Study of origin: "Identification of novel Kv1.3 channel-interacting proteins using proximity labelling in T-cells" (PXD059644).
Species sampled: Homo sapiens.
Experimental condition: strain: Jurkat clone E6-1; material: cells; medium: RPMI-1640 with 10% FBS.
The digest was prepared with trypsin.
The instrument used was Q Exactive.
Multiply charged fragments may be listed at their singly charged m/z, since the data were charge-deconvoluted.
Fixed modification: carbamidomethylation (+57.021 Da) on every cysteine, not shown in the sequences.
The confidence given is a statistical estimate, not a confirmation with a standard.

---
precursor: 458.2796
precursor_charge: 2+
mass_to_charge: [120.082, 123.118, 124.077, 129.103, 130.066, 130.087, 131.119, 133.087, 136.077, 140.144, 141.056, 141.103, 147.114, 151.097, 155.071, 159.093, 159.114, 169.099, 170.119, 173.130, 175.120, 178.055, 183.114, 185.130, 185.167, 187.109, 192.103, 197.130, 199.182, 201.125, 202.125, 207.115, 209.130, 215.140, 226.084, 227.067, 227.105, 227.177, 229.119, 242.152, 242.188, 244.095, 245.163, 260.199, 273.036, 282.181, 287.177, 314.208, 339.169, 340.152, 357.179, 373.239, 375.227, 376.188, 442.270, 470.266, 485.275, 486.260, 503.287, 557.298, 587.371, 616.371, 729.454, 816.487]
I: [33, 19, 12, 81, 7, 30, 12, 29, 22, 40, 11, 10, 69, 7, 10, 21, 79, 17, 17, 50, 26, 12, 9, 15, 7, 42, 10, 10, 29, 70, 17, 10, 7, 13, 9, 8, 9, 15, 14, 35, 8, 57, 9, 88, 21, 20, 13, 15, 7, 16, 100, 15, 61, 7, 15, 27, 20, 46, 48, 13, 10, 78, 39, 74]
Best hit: VSLLQDLK (confidence 99%)
Modifications: none
Formula: C41H74N10O13
Precursor error: +1.1 ppm
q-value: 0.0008
Protein match: 1-phosphatidylinositol 3-phosphate 5-kinase (PIKFYVE, Q9Y2I7)
Protein positions: 1407-1414
Species: Homo sapiens
Observed mass: 914.545 Da
Stretches of unproven order: none
Assigned peaks:
129.103	y1-18
130.087	y1-17
147.114	y1
159.114	a2
169.099	b2-18
173.130	int. SL-28
183.114	int. SL-18
187.109	b2
199.182	int. LL-28
201.125	int. SL
227.177	int. LL
229.119	int. DL
242.152	int. LQ
242.188	y2-18
244.095	int. QD
260.199	y2
282.181	b3-18
314.208	int. SLL
357.179	int. LQD
375.227	y3
442.270	int. SLLQ
470.266	int. LLQD
485.275	y4-18
486.260	y4-17
503.287	y4
616.371	y5
729.454	y6
816.487	y7